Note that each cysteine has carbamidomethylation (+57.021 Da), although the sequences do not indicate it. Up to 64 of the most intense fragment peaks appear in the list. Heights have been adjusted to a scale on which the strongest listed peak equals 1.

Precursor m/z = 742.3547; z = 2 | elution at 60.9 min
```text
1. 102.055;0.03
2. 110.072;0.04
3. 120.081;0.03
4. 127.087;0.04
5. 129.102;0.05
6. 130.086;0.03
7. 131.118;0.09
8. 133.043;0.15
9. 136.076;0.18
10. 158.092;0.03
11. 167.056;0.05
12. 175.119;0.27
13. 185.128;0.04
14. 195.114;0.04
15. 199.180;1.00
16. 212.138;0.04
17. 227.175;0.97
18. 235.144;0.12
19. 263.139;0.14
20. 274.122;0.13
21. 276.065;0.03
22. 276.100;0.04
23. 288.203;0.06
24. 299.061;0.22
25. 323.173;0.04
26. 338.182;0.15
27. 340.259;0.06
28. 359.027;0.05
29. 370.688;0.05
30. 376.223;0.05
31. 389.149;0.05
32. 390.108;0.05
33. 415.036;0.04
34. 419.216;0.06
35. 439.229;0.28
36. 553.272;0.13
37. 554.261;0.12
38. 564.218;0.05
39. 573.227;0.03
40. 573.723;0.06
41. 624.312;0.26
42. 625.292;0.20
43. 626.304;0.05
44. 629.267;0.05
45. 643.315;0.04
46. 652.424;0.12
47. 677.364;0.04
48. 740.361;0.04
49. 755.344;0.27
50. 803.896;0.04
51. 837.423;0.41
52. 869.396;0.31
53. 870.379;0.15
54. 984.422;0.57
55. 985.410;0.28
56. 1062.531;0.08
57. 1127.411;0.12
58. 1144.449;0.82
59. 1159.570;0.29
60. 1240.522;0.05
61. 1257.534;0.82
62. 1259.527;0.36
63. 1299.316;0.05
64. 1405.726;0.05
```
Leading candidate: ILLCDNMANTYR [confident]
Bonds covered: 10 of 11 | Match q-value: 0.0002 | Protein: Male fertility factor kl5 (kl-5, Q5LJN5) | Protein positions: 1300-1311 | Precursor neutral mass: 1482.695 Da
Annotated peaks:
- a2, 199.180
- b2, 227.175
- y10, 1257.534
- y9, 1144.449
- y8, 984.422
- y7, 869.396
- y3, 439.229
- y6, 755.344
- y1, 175.119
- y5, 624.312
- immonium Y, 136.076
- immonium C(cam), 133.043
- y2, 338.182
- LC internal, 274.122
- y4, 553.272
- b3, 340.259
- LCD internal, 389.149
- y9-17^2, 564.218
- CDN internal, 390.108
- y10^2, 629.267
- y1-17, 158.092
- CD internal, 276.065
Likely also present: YVIVYVQSNPPQPPPQQDR (3+), giving b2 263.139, b3 376.223, y5 643.315, y7 837.423, y9 1062.531

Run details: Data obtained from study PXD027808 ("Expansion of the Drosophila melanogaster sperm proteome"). The sample was taken from Drosophila melanogaster. Experimental condition: strain: w1118; material: sperm from seminal vesicles; time: 7 days old; medium: cornmeal medium. Cleavage enzyme: trypsin. The data come from Q Exactive.